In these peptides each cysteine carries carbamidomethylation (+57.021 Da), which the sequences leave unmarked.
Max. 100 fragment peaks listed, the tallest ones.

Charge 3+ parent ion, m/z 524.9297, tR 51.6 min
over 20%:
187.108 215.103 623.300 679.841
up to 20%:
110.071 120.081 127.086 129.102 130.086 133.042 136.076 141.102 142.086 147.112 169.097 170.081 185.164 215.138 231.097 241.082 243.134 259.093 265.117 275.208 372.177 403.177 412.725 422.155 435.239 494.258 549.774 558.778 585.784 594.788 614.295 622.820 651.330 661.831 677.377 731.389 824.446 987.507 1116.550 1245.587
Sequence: DVIEEYFK(+114.04)CKK
How sure: secure, 99%
Formula: C70H109N17O22S
Matched intensity: 90%
Cleavages seen: 9 of 10
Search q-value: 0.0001
Neutral mass: 1571.767 Da
Order not shown by the fragments: D1-V2
Peak assignments: 187.11 (a2), 679.84 (y9++), 623.30 (y8++), 215.10 (b2), 614.30 (y8-H2O++), 558.78 (y7++), 243.13 (IE internal), 215.14 (IE-CO internal), 824.45 (y5), 987.51 (y6), 1116.55 (y7), 494.26 (y6++), 549.77 (y7-H2O++), 677.38 (y4), 136.08 (imm(Y)), 435.24 (y3), 372.18 (IEE internal), 129.10 (y1-H2O), 147.11 (y1), 259.09 (EE internal), 120.08 (imm(F)), 1245.59 (y8), 130.09 (y1-NH3), 231.10 (EE-CO internal), 412.73 (y5++), 275.21 (y2), 403.18 (K(+114.04)C internal), 133.04 (imm(C(cam))), 241.08 (EE-H2O internal), 422.16 (EEY internal)

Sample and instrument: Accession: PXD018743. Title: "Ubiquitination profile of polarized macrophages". The material is from Mus musculus. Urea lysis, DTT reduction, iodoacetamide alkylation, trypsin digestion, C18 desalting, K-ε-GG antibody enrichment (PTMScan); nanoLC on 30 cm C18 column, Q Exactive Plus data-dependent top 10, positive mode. Recorded for this sample: material: macrophages; treatment: lipopolysaccharide; extract: K-ε-GG ubiquitin remnant peptide enrichment. Cleavage enzyme: trypsin. Fragmentation was done with HCD.